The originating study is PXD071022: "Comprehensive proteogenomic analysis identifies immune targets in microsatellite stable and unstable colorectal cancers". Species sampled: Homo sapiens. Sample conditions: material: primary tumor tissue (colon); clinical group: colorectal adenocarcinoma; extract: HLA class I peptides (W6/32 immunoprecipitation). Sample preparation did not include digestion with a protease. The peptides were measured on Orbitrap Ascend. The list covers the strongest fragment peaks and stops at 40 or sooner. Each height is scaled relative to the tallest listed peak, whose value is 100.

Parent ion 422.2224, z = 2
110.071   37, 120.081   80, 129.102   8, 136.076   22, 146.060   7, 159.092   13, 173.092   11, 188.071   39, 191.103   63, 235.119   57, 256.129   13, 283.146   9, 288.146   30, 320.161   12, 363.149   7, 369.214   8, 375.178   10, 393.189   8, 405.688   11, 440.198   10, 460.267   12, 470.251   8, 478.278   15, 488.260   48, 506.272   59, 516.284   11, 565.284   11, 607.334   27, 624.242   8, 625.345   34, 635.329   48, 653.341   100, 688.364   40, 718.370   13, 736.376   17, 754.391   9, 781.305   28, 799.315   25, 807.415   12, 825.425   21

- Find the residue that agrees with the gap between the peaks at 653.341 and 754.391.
  gap=101.050; residue=threonine (T); residue mass=101.048

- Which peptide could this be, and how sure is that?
  HPASLFTA (prob. 99%)

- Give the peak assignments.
  191.103 is y(2) | 235.119 is b(2) | 393.189 is b(4) | 506.272 is b(5) | 653.341 is b(6) | 754.391 is b(7) | 173.092 is y(2)-H2O | 320.161 is y(3)-H2O | 688.364 is y(7)-H2O | 288.146 is b(3)-H2O | 375.178 is b(4)-H2O | 488.260 is b(5)-H2O | 635.329 is b(6)-H2O | 736.376 is b(7)-H2O | 478.278 is a(5) | 625.345 is a(6) | 256.129 is int PAS | 369.214 is int PASL | 516.284 is int PASLF | 110.071 is H immonium | 120.081 is F immonium